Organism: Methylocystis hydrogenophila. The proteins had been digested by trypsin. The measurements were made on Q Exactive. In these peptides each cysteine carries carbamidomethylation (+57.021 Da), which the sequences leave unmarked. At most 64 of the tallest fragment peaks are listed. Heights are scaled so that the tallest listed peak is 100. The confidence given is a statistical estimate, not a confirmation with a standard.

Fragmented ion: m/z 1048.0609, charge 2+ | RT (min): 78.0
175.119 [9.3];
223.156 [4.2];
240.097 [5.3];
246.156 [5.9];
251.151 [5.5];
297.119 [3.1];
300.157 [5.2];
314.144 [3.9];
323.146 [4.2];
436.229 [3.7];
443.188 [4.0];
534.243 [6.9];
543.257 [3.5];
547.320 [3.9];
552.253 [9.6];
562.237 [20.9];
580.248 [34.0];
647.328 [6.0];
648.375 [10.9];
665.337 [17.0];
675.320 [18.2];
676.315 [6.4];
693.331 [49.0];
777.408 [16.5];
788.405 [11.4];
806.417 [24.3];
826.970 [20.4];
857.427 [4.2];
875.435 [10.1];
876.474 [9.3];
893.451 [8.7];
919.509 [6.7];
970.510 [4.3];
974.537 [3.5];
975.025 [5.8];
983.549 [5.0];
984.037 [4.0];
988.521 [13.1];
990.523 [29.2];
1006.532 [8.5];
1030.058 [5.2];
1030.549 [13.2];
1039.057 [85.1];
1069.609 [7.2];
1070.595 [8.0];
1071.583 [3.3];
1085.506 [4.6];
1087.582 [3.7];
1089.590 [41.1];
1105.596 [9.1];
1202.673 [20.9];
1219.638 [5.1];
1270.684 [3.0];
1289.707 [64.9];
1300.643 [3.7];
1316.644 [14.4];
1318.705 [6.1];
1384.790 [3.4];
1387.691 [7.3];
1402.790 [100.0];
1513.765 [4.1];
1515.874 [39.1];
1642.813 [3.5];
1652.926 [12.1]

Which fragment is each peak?
m/z 175.119: y1
m/z 246.156: y2
m/z 547.320: y5
m/z 777.408: y7
m/z 876.474: y8
m/z 990.523: y9
m/z 1089.590: y10
m/z 1202.673: y11
m/z 1289.707: y12
m/z 1402.790: y13
m/z 1515.874: y14
m/z 1652.926: y15
m/z 826.970: y15^2
m/z 919.509: y17^2
m/z 443.188: b4
m/z 580.248: b5
m/z 693.331: b6
m/z 806.417: b7
m/z 893.451: b8
m/z 1006.532: b9
m/z 1105.596: b10
m/z 1219.638: b11
m/z 1318.705: b12
m/z 1071.583: y10-H2O
m/z 1384.790: y13-H2O
m/z 974.537: y18-H2O^2
m/z 975.025: y18-NH3^2
m/z 240.097: b2-H2O
m/z 297.119: b3-H2O
m/z 562.237: b5-H2O
m/z 675.320: b6-H2O
m/z 788.405: b7-H2O
m/z 875.435: b8-H2O
m/z 988.521: b9-H2O
m/z 1087.582: b10-H2O
m/z 552.253: a5
m/z 665.337: a6
m/z 1039.057: parent-H2O^2
m/z 223.156: HI-CO internal
m/z 251.151: HI internal
m/z 314.144: QGQ internal
m/z 323.146: GQH internal
m/z 436.229: GQHI internal

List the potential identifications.
- EQGQHILSIVNVETSTIAR (confidence 99%)

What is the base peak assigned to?
Ion y13 is the peak at m/z 1402.790: the last 13 residues (LSIVNVETSTIAR), charge 1+.